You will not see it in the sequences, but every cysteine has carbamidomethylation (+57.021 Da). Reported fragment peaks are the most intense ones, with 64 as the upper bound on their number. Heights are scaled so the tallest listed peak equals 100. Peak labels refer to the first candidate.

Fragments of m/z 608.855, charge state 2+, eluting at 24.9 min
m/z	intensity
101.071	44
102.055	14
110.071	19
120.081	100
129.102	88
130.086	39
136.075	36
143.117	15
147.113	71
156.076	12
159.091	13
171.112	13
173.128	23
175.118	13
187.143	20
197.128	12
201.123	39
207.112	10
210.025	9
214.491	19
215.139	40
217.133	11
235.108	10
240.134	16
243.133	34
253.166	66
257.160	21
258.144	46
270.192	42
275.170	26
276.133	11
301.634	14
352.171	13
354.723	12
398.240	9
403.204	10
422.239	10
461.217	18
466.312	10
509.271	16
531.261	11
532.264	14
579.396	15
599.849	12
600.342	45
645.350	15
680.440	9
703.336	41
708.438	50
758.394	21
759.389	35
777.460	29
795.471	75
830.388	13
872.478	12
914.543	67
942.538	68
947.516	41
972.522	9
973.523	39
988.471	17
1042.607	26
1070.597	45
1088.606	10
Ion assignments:
147.113 y1 +K
275.170 y2 +Q
422.239 y3 +F
509.271 y4 +S
947.516 y8
270.192 b2 +IR
466.312 b4 +PV
579.396 b5 +L
708.438 b6 +E
354.723 b6(2+)
795.471 b7 +S
398.240 b7(2+)
942.538 b8 +F
1070.597 b9 +Q
129.102 y1-H2O
130.086 y1-NH3
257.160 y2-H2O
258.144 y2-NH3
253.166 b2-NH3
777.460 b7-H2O
680.440 a6
914.543 a8
1042.607 a9
599.849 precursor-H2O(2+)
600.342 precursor-NH3(2+)
197.128 int PV
207.112 int SF-CO
215.139 int LE-CO
235.108 int SF
243.133 int LE
276.133 int FQ
101.071 Imm-Q
102.055 Imm-E
120.081 Imm-F
ID: IRPVLESFQK
Est. probability: 0.99
Alternative assignments: nothing close
Chemical formula: C56H93N15O15 | Bonds covered: 7 of 9 | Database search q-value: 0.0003 | From protein: Apolipoprotein A-I L homeolog precursor (apoa1.L, Q7ZYS5) | Position in protein: 113-122 | Organism: Xenopus laevis | Precursor neutral mass: 1215.695 Da | Order not shown by the fragments: I1-R2, P3-V4

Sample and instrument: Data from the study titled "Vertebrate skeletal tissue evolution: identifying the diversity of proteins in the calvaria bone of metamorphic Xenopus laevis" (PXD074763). In terms of species, the sample is from Xenopus laevis. Sample conditions: material: calvaria bone (frontoparietal); time: stage NF60 (metamorphic tadpole). Protein digestion was performed with trypsin. The spectra come from Q Exactive HF-X, and fragmentation was by HCD.